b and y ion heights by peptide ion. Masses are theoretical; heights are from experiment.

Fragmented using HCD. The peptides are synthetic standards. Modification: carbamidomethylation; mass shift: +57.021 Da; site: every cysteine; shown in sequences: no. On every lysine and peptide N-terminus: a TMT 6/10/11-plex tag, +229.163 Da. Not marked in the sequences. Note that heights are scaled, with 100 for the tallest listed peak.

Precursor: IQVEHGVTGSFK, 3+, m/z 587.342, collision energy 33
[
343.254,3 "b1"
376.276,13 "y1"
384.726,1 "y5^2+"
418.745,50 "b5^2+"
447.256,100 "b6^2+"
471.313,8 "b2"
496.790,22 "b7^2+"
523.344,10 "y2"
531.301,6 "y8^2+"
547.314,7 "b8^2+"
570.381,9 "b3"
575.825,5 "b9^2+"
610.376,11 "y3"
619.341,2 "b10^2+"
667.398,26 "y4"
699.424,33 "b4"
768.445,39 "y5"
836.483,3 "b5"
867.514,6 "y6"
893.504,2 "b6"
924.535,11 "y7"
]

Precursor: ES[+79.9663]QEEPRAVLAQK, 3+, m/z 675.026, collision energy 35
[
359.213,10 "b1"
376.276,16 "y1"
504.334,8 "y2"
526.211,1 "b2"
556.361,100 "y8^2+"
575.371,12 "y3"
620.882,10 "y9^2+"
668.311,1 "b9^2+"
688.456,8 "y4"
749.433,8 "y11^2+"
783.312,3 "b4"
787.524,3 "y5"
858.561,5 "y6"
912.355,8 "b5"
]

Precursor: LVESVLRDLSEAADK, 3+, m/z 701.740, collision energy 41
[
343.254,47 "b1"
376.276,100 "y1"
442.323,22 "b2"
491.303,23 "y2"
513.829,6 "b7^2+"
562.340,23 "y3"
571.365,37 "b3"
617.335,1 "y9^2+"
627.885,1 "b9^2+"
633.377,29 "y4"
658.397,28 "b4"
671.401,4 "b10^2+"
673.878,1 "y10^2+"
723.412,2 "y11^2+"
735.922,11 "b11^2+"
757.466,28 "b5"
762.419,8 "y5"
766.928,10 "y12^2+"
771.440,5 "b12^2+"
806.959,2 "b13^2+"
831.449,6 "y13^2+"
849.452,14 "y6"
864.472,14 "b14^2+"
870.550,10 "b6"
880.983,10 "y14^2+"
962.536,7 "y7"
1077.562,5 "y8"
1141.678,1 "b8"
]

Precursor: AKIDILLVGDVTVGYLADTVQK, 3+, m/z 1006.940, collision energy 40
[
376.276,35 "y1"
443.792,80 "b4^2+"
500.334,38 "b5^2+"
504.334,31 "y2"
556.876,100 "b6^2+"
603.403,13 "y3"
613.418,81 "b7^2+"
658.465,4 "b2"
662.952,24 "b8^2+"
691.463,9 "b9^2+"
704.450,22 "y4"
748.976,56 "b10^2+"
798.510,8 "b11^2+"
819.477,15 "y5"
849.034,4 "b12^2+"
886.576,24 "b4"
890.514,21 "y6"
999.660,14 "b5"
1003.599,12 "y7"
1112.744,22 "b6"
1166.662,7 "y8"
1223.683,19 "y9"
1225.828,13 "b7"
1322.752,3 "y10"
1324.897,5 "b8"
1496.945,5 "b10"
]

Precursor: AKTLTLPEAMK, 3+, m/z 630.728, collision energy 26
[
329.736,3 "b2^2+"
376.276,10 "y1"
380.260,3 "b3^2+"
402.728,34 "y5^2+"
436.802,16 "b4^2+"
459.270,6 "y6^2+"
487.326,30 "b5^2+"
507.316,8 "y2"
543.868,100 "b6^2+"
578.353,15 "y3"
592.394,3 "b7^2+"
656.916,17 "b8^2+"
692.434,12 "b9^2+"
707.396,7 "y4"
757.954,5 "b10^2+"
804.449,66 "y5"
917.533,6 "y6"
973.645,6 "b5"
1018.580,5 "y7"
1086.729,12 "b6"
]

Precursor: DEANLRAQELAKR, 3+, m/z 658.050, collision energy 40
[
175.119,100 "y1"
345.197,67 "b1"
358.753,19 "y4^2+"
464.756,19 "b6^2+"
474.240,29 "b2"
522.822,10 "y7^2+"
545.277,19 "b3"
600.872,5 "y8^2+"
603.414,5 "y3"
628.825,14 "b9^2+"
659.320,48 "b4"
685.367,5 "b10^2+"
716.498,14 "y4"
720.886,5 "b11^2+"
749.954,19 "y11^2+"
772.404,14 "b5"
814.476,38 "y12^2+"
899.515,43 "b12^2+"
1044.636,14 "y7"
]

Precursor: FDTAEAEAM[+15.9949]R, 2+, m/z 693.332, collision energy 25
[
175.119,43 "y1"
322.154,12 "y2"
377.239,37 "b1"
393.191,92 "y3"
492.266,100 "b2"
593.271,49 "y5"
722.314,7 "y6"
793.393,51 "b5"
864.430,11 "b6"
894.399,39 "y8"
993.473,43 "b7"
1009.425,10 "y9"
1064.510,11 "b8"
1211.545,3 "b9"
]

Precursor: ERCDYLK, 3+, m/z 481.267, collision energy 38
[
245.184,1 "y2^2+"
258.161,8 "b2^2+"
338.176,4 "b3^2+"
359.213,5 "b1"
376.276,69 "y1"
395.689,100 "b4^2+"
477.221,8 "b5^2+"
489.360,39 "y2"
515.314,3 "b2"
533.763,6 "b6^2+"
542.295,4 "y6^2+"
652.423,38 "y3"
767.450,4 "y4"
790.372,4 "b4"
927.481,2 "y5"
953.435,2 "b5"
1066.519,1 "b6"
]

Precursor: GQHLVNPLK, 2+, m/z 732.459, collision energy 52
[
287.192,57 "b1"
333.200,3 "b4^2+"
376.276,33 "y1"
415.250,100 "b2"
489.360,7 "y2"
552.309,69 "b3"
586.413,16 "y3"
665.393,15 "b4"
700.456,3 "y4"
764.462,2 "b5"
878.505,2 "b6"
]

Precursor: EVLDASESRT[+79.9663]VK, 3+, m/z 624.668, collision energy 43
[
359.213,84 "b1"
376.276,95 "y1"
450.249,3 "y5^2+"
458.281,58 "b2"
475.344,54 "y2"
571.365,28 "b3"
593.805,4 "y8^2+"
608.822,7 "b9^2+"
686.392,100 "b4"
757.429,24 "b5"
844.461,13 "b6"
973.504,10 "b7"
1028.534,5 "y6"
1060.536,3 "b8"
]

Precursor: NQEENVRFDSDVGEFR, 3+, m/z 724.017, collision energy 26
[
322.187,50 "y2"
607.320,50 "y5"
681.336,25 "b9^2+"
782.365,100 "b11^2+"
924.932,75 "b14^2+"
]

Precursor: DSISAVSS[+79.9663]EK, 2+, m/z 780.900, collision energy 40
[
345.197,70 "b1"
376.276,74 "y1"
432.229,100 "b2"
505.318,24 "y2"
545.313,45 "b3"
632.345,77 "b4"
703.382,92 "b5"
802.451,57 "b6"
889.483,10 "b7"
]

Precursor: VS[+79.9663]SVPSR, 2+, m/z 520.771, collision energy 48
[
175.119,100 "y1"
262.151,9 "y2"
329.239,34 "b1"
359.204,60 "y3"
458.272,10 "y4"
496.237,4 "b2"
545.304,13 "y5"
]